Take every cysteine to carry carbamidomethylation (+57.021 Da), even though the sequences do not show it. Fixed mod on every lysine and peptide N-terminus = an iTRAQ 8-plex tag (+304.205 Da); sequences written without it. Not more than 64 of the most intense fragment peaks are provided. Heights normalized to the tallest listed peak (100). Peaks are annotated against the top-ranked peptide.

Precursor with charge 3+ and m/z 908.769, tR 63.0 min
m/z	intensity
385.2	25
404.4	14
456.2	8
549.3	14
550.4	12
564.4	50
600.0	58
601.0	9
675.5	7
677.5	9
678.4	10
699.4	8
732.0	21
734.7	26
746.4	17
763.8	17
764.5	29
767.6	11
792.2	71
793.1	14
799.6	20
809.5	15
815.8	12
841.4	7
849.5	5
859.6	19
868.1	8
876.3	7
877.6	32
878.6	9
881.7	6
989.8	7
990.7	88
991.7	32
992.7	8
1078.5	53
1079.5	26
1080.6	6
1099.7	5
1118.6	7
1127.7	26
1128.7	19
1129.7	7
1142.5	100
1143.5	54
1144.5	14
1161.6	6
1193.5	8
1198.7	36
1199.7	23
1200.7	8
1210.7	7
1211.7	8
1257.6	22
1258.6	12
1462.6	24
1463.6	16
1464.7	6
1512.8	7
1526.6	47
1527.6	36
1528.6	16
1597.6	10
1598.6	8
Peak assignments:
| m/z | ion |
|---|---|
| 549.3 | y5 |
| 678.4 | y6 +E |
| 841.4 | y7 +Y |
| 1142.5 | y10 +PM[Oxidation]G |
| 1257.6 | y11 +D |
| 1526.6 | y14 +PGD |
| 763.8 | y14^2 |
| 1597.6 | y15 +A |
| 799.6 | y15^2 |
| 868.1 | y16^2 +H |
| 404.4 | b1 +V |
| 677.5 | b3 +CI |
| 764.5 | b4 +S |
| 877.6 | b5 +I |
| 990.7 | b6 +L |
| 1127.7 | b7 +H |
| 1198.7 | b8 +A |
| 600.0 | b8^2 |
| 734.7 | b11^2 +PGD |
| 792.2 | b12^2 +D |
| 746.4 | b4-18 |
| 849.5 | a5 |
| 1099.7 | a7 |
| 564.4 | b2 or b7^2 |
| 859.6 | b5-18 or y16-17^2 |
| 878.6 | b5+i |
| 991.7 | b6+i |
| 1128.7 | b7+i |
| 1143.5 | y10+i |
| 1199.7 | b8+i |
| 1258.6 | y11+i |
| 1527.6 | y14+i |
| 1598.6 | y15+i |
Putative peptide: VCISILHAPGDDPM[Oxidation]GYESSAER
Estimated probability: 99%
Molecular formula: C108[13C]7H182N31[15N]O40S2
Theoretical neutral mass: 2723.2838 Da
Intensity explained: 71%
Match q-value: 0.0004
Source protein: Ubiquitin-conjugating enzyme E2G 2 (Ube2g2, B2RYD0)
Protein positions: 169-190
Observed mass: 2723.285 Da
Residues whose order the peaks leave open: C2-I3, P9-D11, P13-G15, S18-R22

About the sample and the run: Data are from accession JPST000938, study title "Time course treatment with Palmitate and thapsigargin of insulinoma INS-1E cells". Biological source: Rattus rattus. Sample conditions: material: INS-1E insulinoma cells; strain: INS-1E. For digestion, trypsin was used. Spectra were recorded on LTQ Orbitrap Velos using CID fragmentation. Expect fragment mass errors of up to 0.5 m/z.